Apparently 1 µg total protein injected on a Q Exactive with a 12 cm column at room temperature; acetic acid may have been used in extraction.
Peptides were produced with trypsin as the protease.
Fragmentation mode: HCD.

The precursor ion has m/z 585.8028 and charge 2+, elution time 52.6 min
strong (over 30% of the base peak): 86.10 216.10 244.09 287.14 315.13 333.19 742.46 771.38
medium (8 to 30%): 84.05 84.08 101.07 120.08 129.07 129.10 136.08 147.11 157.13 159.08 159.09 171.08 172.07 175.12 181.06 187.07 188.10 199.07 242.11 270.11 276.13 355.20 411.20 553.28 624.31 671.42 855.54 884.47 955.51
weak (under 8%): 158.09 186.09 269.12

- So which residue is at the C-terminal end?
  Residue: lysine (K).

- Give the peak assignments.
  {"84.08": "Imm-K-NH3", "86.10": "Imm-L/I", "101.07": "internal-AG-CO", "120.08": "Imm-F", "129.07": "internal-AG", "129.10": "y1-H2O", "136.08": "Imm-Y", "147.11": "y1", "158.09": "internal-NA-CO", "159.09": "Imm-W", "186.09": "internal-NA", "188.10": "a2", "199.07": "b2-NH3", "216.10": "b2", "269.12": "b3-H2O", "270.11": "b3-NH3", "276.13": "internal-FAG", "287.14": "b3", "333.19": "y2", "553.28": "y4", "624.31": "y5", "771.38": "y6", "884.47": "y7", "955.51": "y8"}

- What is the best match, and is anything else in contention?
  TNAIFAGYWK, 0.99

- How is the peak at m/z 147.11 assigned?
  The ion y1 accounts for m/z 147.11: the last residue (K), charge 1+.

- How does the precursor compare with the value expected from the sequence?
  Calculation gives m/z 585.8007, hence an error of +3.5 ppm.

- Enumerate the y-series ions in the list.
  y1, y2, y4, y5, y6, y7 and y8.